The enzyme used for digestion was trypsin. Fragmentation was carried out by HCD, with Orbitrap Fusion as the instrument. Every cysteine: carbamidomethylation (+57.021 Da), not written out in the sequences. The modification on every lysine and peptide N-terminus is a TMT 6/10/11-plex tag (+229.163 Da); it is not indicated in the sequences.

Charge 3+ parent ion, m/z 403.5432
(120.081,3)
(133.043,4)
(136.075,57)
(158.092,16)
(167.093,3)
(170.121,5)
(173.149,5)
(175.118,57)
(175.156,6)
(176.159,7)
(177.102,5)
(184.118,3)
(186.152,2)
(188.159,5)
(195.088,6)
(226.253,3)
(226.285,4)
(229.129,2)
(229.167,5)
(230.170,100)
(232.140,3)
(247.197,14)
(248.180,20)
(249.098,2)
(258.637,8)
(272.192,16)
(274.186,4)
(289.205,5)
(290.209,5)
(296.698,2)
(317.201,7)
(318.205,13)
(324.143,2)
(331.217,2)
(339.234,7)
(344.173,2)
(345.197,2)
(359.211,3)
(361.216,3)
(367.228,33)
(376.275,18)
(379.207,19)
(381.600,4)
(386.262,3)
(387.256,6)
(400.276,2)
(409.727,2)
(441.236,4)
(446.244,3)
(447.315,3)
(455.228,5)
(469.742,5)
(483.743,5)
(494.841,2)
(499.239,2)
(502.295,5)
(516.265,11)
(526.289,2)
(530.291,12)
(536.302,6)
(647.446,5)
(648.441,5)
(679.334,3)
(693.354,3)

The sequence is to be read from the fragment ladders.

A neutral mass of 1207.608 Da follows from the precursor at m/z 403.5432 with charge 3+.

y-ion series, C-terminus onward, starting at 19.018 (water plus a proton):
y1 175.118: +156.100 = R
y3 379.207: +204.089 = a gap, perhaps F + G
y4 516.265: +137.058 = H
y5 679.334: +163.069 = Y
Last y ion to MH+: 529.28 = a gap, perhaps H + Y, or N + W, after taking off the terminal +229.16

Series: b; read from: N-terminus; start: a proton (1.007):
b1 367.228: +366.221 = H with the terminal +229.16
b2 530.291: +163.063 = Y
b3 693.354: +163.063 = Y

These singly charged ions give only part of the sequence: HYYH{204.089}R.

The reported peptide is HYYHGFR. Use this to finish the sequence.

The gap of 204.089 is GF, calculated 204.090.
Total: 1207.609 Da calculated, 1207.608 Da from the precursor.

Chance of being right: 0.98
Fragment matches: 230.170: tag ion; 175.118: y1; 136.075: imm(Y); 367.228: b1; 379.207: y3; 158.092: y1-NH3; 530.291: b2; 516.265: y4; 258.637: y4++; 339.234: a1; 195.088: internal HG; 502.295: a2; 120.081: imm(F); 693.354: b3; 184.118: b1++; 679.334: y5; 167.093: internal HG-CO; 499.239: y4-NH3